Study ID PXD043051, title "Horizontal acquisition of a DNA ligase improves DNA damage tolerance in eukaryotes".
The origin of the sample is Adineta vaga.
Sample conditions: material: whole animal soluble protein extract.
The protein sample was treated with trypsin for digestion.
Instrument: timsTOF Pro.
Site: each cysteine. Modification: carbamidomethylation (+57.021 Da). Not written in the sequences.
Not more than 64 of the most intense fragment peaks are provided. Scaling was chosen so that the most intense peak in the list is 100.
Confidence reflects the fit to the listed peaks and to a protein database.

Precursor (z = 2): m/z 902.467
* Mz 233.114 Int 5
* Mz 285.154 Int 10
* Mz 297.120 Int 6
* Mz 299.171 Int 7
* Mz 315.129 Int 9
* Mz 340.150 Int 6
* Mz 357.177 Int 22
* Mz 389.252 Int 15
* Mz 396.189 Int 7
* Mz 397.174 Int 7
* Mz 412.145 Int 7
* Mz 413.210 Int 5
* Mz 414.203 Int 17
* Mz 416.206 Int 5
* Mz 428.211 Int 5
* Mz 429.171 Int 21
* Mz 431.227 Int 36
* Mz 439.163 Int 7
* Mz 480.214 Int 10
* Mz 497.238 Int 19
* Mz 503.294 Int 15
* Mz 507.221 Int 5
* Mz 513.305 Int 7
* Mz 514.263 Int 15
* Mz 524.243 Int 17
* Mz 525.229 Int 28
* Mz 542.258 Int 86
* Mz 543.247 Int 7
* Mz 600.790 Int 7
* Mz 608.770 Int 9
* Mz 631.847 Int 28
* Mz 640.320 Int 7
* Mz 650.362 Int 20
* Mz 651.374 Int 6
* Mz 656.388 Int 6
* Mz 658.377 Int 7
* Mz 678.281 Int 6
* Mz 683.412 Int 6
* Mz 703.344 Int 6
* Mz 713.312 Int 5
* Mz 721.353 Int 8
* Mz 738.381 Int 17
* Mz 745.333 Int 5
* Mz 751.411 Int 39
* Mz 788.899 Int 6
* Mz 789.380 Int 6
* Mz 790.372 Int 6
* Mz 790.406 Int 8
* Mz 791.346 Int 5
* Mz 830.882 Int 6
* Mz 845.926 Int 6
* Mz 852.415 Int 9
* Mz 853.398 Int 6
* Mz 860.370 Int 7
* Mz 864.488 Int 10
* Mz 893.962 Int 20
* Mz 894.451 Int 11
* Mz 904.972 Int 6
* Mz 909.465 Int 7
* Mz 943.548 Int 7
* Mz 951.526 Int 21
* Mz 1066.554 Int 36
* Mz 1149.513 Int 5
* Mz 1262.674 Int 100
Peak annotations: 389.252 [y(3) +ITR], 503.294 [y(4) +N], 650.362 [y(5) +F], 751.411 [y(6) +T], 864.488 [y(7) +I], 951.526 [y(8) +S], 1066.554 [y(9) +D], 1262.674 [y(11) +PV], 631.847 [y(11)^2+], 788.899 [y(14)^2+ +EGQ], 845.926 [y(15)^2+ +N], 357.177 [b(3) +LNE], 414.203 [b(4) +G], 542.258 [b(5) +Q], 738.381 [b(7) +PV], 853.398 [b(8) +D], 340.150 [b(3)-17], 396.189 [b(4)-18], 397.174 [b(4)-17], 524.243 [b(5)-18], 525.229 [b(5)-17], 721.353 [b(7)-17], 514.263 [a(5)], 893.962 [parent-17^2+], 297.120 [internal-EGQ-18], 315.129 [internal-EGQ], 429.171 [internal-NEGQ]
Sequence: LNEGQPVDSITFNITR (very high, 99%)
Elemental formula: C78H126N22O27
Calculated monoisotopic mass: 1802.9163 Da
Matched intensity: 67%
Bonds covered: 12 of 15